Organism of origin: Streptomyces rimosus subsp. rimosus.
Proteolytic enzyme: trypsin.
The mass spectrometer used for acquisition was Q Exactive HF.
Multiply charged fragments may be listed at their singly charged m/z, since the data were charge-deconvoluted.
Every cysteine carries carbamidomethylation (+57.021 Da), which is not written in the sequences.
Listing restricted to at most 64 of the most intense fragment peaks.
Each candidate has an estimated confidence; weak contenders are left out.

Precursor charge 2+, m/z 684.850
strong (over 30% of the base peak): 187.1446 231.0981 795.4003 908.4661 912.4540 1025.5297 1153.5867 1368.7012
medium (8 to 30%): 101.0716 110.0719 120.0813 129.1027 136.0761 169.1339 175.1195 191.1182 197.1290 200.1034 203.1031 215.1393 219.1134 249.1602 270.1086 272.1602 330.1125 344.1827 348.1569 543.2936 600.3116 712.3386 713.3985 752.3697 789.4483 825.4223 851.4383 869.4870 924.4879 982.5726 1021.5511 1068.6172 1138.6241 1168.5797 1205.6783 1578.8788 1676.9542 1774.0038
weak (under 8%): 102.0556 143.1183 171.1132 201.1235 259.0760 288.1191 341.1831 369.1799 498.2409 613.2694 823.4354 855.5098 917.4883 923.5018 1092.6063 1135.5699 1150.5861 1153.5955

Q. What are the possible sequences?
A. AFELGVSYAQQR
Conf.: almost certain

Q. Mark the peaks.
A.
m/z 1368.7012: parent
m/z 908.4661: y8
m/z 752.3697: y6
m/z 219.1134: b2
m/z 136.0761: imm. Y
m/z 191.1182: a2
m/z 175.1195: y1
m/z 120.0813: imm. F
m/z 1021.5511: y9
m/z 851.4383: y7
m/z 348.1569: b3
m/z 101.0716: imm. Q
m/z 1150.5861: y10
m/z 102.0556: imm. E

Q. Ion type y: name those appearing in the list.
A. y1, y6, y7, y8, y9 and y10.

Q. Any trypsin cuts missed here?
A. None were missed.